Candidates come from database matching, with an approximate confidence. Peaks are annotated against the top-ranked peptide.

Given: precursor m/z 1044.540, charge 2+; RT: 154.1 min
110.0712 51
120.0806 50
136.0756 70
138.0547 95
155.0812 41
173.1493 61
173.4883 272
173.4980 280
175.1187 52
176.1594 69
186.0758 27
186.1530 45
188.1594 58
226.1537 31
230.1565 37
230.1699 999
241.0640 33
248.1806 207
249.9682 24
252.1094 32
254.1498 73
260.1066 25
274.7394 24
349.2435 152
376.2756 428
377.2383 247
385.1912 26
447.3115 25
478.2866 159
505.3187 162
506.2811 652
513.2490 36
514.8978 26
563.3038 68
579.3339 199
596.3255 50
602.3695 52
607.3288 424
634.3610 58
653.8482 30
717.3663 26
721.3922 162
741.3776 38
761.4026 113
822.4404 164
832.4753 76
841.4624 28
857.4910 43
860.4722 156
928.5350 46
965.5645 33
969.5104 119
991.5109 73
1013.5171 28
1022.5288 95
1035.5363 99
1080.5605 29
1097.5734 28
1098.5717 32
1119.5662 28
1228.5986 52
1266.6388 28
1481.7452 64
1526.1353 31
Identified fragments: cleaved tag (230.1699), b2 (506.2811), y1 (376.2756), b3 (607.3288), b1 (377.2383), a3 (579.3339), y5 (822.4404), y2 (505.3187), y4 (721.3922), a2 (478.2866), b6 (860.4722), a1 (349.2435), y6 (969.5104), b5 (761.4026), prec-H2O^2 (1035.5363), a6 (832.4753), internal PGV (254.1498), b7 (991.5109), y11 (1481.7452), y3 (634.3610), y8 (1228.5986), imm(F) (120.0806), internal PG (155.0812), y11^2 (741.3776), internal PGVMQ (513.2490), y7+i (1098.5717), b9 (1266.6388), y7 (1097.5734), b8 (1119.5662), internal PGVM (385.1912), internal MQ (260.1066)
Rank 1: [+229.1629]-FETPGVMQFTSEEK[+229.1629] (confidence 99%)
Mods: a TMT 6/10/11-plex tag on the N-terminus and a TMT 6/10/11-plex tag on K14 | Intensity explained: 70% | Bond coverage: 12 of 13 | Residues the ladder does not order: P4-G5

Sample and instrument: Biological source: Sus scrofa domesticus. Conditions of this sample: strain: Large White; material: myocardial tissue. Peptides were generated by digestion with trypsin. Which instrument and fragmentation? Orbitrap Fusion and HCD.